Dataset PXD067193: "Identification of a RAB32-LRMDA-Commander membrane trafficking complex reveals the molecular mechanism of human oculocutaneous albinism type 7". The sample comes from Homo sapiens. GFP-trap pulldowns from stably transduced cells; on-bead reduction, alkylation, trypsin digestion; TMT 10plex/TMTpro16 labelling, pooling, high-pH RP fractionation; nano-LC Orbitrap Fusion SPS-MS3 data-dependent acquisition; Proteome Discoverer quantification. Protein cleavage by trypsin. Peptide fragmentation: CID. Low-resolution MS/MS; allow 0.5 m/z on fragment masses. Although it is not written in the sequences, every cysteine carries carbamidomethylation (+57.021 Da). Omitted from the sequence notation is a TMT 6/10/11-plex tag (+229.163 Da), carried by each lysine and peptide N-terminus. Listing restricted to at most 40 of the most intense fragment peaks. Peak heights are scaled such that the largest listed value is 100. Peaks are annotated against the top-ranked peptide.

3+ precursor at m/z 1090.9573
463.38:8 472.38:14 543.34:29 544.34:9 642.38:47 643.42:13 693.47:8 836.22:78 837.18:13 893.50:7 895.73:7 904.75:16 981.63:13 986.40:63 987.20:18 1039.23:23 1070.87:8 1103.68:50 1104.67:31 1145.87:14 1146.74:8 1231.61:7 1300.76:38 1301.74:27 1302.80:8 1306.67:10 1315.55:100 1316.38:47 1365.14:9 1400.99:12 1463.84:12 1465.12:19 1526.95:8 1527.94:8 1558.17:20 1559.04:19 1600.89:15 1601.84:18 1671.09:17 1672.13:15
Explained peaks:
463.38 y2
693.47 y4
893.50 y6
1103.68 y8
1671.09 y11
836.22 y11 2+
904.75 y12 2+
986.40 y13 2+
1145.87 y16 2+
1315.55 y19 2+
1365.14 y20 2+
1465.12 y22 2+
472.38 b2
543.34 b3
642.38 b4
981.63 b7
1300.76 b10
1463.84 b11
1600.89 b12
895.73 y12-H2O 2+
544.34 b3 13C
643.42 b4 13C
1104.67 y8 13C
1301.74 b10 13C
1601.84 b12 13C
1672.13 y11 13C
Peptide call: LEAVPLEFGDYHPLKPITVTESK (99%)
PTMs: only the fixed ones; Theoretical neutral mass: 3269.8520 Da; Intensity explained: 76%; Backbone bonds with an ion: 12 of 22; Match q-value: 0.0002; Source protein: VPS35 endosomal protein-sorting factor-like (VPS35L, Q7Z3J2); Location: 22-44; Organism: Homo sapiens